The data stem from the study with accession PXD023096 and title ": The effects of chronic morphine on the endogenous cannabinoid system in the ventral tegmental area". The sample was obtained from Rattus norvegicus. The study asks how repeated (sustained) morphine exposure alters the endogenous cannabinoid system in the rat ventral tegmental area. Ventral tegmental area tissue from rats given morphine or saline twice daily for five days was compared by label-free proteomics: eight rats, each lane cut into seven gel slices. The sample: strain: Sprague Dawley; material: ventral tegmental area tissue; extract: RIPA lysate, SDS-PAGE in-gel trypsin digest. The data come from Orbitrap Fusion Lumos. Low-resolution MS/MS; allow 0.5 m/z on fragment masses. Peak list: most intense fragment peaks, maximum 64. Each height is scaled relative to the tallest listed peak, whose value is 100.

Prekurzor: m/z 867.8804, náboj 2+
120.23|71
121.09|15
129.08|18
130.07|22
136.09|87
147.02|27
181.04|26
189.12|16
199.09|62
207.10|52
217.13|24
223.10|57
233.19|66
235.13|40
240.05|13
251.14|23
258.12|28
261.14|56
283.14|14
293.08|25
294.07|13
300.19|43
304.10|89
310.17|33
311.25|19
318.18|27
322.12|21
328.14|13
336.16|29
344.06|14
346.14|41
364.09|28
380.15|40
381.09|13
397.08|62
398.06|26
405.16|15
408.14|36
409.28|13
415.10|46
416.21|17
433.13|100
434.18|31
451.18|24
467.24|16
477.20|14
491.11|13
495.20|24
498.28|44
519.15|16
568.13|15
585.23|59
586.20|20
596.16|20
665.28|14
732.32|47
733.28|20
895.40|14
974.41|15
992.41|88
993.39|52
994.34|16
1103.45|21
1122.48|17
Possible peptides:
1. [+42.0106]-SSFSYEPYFSTSYK | 0.99
PTMs: acetylation on the N-terminus; Precursor error: +0.1 ppm; Explained intensity: 54%; Bonds covered: 11 of 13; Protein: Neurofilament light polypeptide (Nefl, P19527); Taxon: Rattus norvegicus; Observed mass: 1733.746 Da
Fragment annotation: 147.02 [y1], 310.17 [y2], 397.08 [y3], 498.28 [y4], 585.23 [y5], 732.32 [y6], 895.40 [y7], 992.41 [y8], 217.13 [b2], 364.09 [b3], 451.18 [b4], 129.08 [y1-18], 293.08 [y2-17], 380.15 [y3-17], 974.41 [y8-18], 1103.45 [y9-18], 199.09 [b2-18], 346.14 [b3-18], 433.13 [b4-18], 596.16 [b5-18], 189.12 [a2], 336.16 [a3], 130.07 [b1 or y1-17], 120.23 [imm(F)], 136.09 [imm(Y)], 381.09 [y3-17+i], 434.18 [b4-18+i], 733.28 [y6+i], 993.39 [y8+i]